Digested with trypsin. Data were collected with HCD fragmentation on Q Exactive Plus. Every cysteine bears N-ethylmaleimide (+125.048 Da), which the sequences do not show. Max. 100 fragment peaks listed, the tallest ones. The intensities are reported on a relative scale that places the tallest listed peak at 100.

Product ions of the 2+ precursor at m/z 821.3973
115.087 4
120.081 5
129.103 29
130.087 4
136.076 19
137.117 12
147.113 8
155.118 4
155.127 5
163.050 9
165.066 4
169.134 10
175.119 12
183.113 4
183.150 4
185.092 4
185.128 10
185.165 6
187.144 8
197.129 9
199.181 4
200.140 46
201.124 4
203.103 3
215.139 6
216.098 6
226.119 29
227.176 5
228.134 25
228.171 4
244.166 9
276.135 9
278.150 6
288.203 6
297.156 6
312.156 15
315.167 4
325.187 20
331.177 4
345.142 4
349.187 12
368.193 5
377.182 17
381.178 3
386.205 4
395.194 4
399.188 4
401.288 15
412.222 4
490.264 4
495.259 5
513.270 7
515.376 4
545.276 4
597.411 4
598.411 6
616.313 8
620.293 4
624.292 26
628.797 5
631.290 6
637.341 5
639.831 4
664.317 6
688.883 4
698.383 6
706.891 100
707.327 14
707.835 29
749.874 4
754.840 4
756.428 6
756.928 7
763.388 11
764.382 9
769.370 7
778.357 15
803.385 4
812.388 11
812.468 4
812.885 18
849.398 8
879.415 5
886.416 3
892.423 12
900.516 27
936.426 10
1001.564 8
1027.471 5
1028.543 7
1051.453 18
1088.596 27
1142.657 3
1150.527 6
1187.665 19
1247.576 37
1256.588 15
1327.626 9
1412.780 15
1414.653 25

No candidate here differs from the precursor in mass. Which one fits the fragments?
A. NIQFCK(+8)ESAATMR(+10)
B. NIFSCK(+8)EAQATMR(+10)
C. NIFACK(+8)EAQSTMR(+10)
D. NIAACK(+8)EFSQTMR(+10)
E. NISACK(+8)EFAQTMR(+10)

Result: E, NISACK(+8)EFAQTMR(+10). Matching the b and y ions to the spectrum gives 5 for A, 6 for B, 5 for C, 6 for D and 17 for E.

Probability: 99%
Annotated peaks:
200.140  a2
707.835  y11++
228.134  b2
1414.653  y11
812.885  p-NH3++
1256.588  y9
892.423  y7
812.388  p-H2O++
763.388  y6
185.128  y1
1327.626  y10
764.382  y12++
616.313  y5
1028.543  y8
664.317  y10++
297.156  b3-H2O
879.415  b7
368.193  b4-H2O
628.797  y9++
120.081  F immonium
545.276  y4
315.167  b3
620.293  y9-NH3++
386.205  b4